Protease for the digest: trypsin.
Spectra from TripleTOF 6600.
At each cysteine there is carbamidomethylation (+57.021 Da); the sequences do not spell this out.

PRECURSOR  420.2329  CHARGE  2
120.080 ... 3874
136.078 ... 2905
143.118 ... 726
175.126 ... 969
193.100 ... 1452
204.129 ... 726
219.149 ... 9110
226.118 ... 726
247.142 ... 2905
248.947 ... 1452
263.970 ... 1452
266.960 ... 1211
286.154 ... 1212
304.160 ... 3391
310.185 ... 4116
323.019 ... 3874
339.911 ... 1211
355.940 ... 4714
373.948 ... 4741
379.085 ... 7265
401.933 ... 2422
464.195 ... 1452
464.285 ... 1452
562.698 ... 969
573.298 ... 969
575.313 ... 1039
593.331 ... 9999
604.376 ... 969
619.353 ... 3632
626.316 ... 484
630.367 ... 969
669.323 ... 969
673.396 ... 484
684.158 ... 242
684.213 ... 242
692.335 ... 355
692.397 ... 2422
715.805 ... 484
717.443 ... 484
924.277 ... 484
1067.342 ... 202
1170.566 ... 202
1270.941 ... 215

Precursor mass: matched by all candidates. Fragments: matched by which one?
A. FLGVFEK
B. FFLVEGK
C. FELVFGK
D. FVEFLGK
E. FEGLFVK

Select D (FVEFLGK).

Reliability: 0.90
Explained peaks: [(464.285, "y4+"), (593.331, "y5+"), (692.397, "y6+"), (247.142, "b2+"), (575.313, "y5-H2O+"), (219.149, "a2+"), (120.080, "Imm-F")]